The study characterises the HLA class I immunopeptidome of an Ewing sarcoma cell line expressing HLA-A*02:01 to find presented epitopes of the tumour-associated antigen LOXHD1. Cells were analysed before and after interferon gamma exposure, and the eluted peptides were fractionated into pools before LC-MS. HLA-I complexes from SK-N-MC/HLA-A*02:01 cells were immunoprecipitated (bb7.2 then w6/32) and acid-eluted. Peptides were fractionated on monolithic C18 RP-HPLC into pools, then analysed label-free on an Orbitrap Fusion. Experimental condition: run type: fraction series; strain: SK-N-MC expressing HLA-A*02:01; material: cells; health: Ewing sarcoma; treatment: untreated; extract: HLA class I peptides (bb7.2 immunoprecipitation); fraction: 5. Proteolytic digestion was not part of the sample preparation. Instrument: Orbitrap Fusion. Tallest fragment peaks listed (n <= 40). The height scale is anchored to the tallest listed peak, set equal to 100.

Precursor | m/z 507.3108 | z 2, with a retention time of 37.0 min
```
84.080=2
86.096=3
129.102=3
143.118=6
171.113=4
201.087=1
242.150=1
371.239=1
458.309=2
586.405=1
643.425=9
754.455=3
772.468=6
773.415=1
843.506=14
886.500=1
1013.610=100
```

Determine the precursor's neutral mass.
1012.607 Da, the result of (m/z minus 1.00728) times 2.

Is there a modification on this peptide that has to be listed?
No, none to report.

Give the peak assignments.
* 458.309 = y4
* 586.405 = y5
* 643.425 = y6
* 772.468 = y7
* 843.506 = y8
* 171.113 = b2
* 242.150 = b3
* 754.455 = y7-H2O
* 143.118 = a2
* 1013.610 = p
* 84.080 = imm(K-NH3)
* 86.096 = imm(L/I)

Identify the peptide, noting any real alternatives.
GLAEGKVRLA (prob. 99%)

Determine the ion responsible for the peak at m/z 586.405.
The signal at m/z 586.405 is annotated y5: the last 5 residues (KVRLA), charge 1+.